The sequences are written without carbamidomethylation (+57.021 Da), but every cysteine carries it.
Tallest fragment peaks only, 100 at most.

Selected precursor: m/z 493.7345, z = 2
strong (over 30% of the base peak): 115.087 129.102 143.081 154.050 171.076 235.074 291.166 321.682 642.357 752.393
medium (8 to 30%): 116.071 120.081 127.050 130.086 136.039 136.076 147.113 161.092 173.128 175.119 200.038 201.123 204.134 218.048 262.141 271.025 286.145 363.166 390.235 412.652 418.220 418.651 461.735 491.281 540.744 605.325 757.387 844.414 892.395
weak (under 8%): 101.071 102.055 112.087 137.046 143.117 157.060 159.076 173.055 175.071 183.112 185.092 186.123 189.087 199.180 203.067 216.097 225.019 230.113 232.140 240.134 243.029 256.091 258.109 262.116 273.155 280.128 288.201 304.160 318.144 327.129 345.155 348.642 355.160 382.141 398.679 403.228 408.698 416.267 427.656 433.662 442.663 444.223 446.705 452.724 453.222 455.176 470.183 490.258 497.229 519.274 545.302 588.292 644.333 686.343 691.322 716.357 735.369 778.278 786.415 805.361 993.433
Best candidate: SM[Oxidation]FNTVSGK [firm]
Mods: oxidation on M2
Theoretical neutral mass: 985.4539 Da
Mass error: +0.6 ppm
Share of listed intensity explained: 31%
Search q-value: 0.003
Termini: one end was not made by the enzyme
Matched peaks:
147.113  y1
204.134  y2
291.166  y3
390.235  y4
491.281  y5
605.325  y6
752.393  y7
235.074  b2
382.141  b3
129.102  y1-H2O
130.086  y1-NH3
186.123  y2-H2O
273.155  y3-H2O
588.292  y6-NH3
735.369  y7-NH3
171.076  b2-CH4SO
318.144  b3-CH4SO
461.735  precursor-CH4SO²⁺
345.155  internal FNT-H2O
363.166  internal FNT
120.081  immonium F

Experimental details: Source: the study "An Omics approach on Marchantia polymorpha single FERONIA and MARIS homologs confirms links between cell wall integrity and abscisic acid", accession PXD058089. The sample material stems from Marchantia polymorpha. Conditions of this sample: run type: fraction series; material: thallus with rhizoids; pooled conditions: Tak-1, Tak-2, Mpfer-1, Mpmri-1; extract: strong cation exchange fractionation; fraction: SCX fraction 5. Proteins were proteolysed with trypsin. Instrument and fragmentation method: Q Exactive Plus, HCD.